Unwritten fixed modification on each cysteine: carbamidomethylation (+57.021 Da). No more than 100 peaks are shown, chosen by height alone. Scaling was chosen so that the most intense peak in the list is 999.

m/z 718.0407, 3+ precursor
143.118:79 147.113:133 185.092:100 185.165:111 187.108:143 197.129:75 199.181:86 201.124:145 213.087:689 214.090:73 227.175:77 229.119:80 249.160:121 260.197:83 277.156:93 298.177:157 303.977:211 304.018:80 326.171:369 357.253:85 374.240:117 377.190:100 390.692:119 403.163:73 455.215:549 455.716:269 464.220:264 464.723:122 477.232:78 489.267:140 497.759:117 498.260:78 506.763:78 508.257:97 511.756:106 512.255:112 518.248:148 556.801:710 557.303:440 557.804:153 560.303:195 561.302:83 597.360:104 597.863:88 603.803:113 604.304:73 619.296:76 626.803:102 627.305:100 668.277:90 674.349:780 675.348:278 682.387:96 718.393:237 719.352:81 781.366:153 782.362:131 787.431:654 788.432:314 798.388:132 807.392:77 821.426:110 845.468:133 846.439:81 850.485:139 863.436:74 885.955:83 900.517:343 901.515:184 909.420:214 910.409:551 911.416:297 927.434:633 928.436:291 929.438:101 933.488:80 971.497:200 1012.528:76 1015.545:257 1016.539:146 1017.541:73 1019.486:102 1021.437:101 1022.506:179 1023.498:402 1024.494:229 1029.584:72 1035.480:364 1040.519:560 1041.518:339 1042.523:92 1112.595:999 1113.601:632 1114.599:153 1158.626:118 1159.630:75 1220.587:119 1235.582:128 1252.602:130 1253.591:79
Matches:
1) QYQAHGLEIPDILNADNLK: 99%
Formula: C95H150N26O31; Calculated monoisotopic mass: 2151.0960 Da; Mass error: +2.0 ppm; Bonds covered: 13 of 18; Source protein: Translation machinery-associated protein 16 (TMA16, Q3T071); Position in protein: 123-141; Species: Bos taurus
Peak annotations: 147.113 (y1); 260.197 (y2); 374.240 (y3); 489.267 (y4); 560.303 (y5); 674.349 (y6); 787.431 (y7); 900.517 (y8); 1015.545 (y9); 1112.595 (y10); 556.801 (y10(2+)); 1012.528 (y18(2+)); 798.388 (b7); 927.434 (b8); 464.220 (b8(2+)); 1040.519 (b9); 1252.602 (b11); 626.803 (b11(2+)); 403.163 (b3-NH3); 668.277 (b6-NH3); 781.366 (b7-NH3); 390.692 (b7-H2O(2+)); 909.420 (b8-H2O); 910.409 (b8-NH3); 455.215 (b8-H2O(2+)); 1022.506 (b9-H2O); 1023.498 (b9-NH3); 511.756 (b9-H2O(2+)); 185.092 (internal PD-CO); 199.181 (internal IL-CO); 201.124 (internal DI-CO); 213.087 (internal PD); 227.175 (internal IL); 229.119 (internal DI); 326.171 (internal IPD); 214.090 (internal PD 13C); 455.716 (b8-H2O(2+) 13C); 464.723 (b8(2+) 13C); 512.255 (b9-H2O(2+) 13C); 557.303 (y10(2+) 13C); 557.804 (y10(2+) 13C2); 561.302 (y5 13C); 627.305 (b11(2+) 13C); 675.348 (y6 13C); 782.362 (b7-NH3 13C); 788.432 (y7 13C); 901.515 (y8 13C); 911.416 (b8-NH3 13C); 928.436 (b8 13C); 929.438 (b8 13C2); 1016.539 (y9 13C); 1017.541 (y9 13C2); 1024.494 (b9-NH3 13C); 1041.518 (b9 13C); 1042.523 (b9 13C2); 1113.601 (y10 13C); 1114.599 (y10 13C2)

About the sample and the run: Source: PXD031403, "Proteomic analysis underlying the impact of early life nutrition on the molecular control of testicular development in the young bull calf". Sampled organism(s): Bos taurus. Peptides were produced with trypsin as the protease. Measured on Q Exactive (HCD).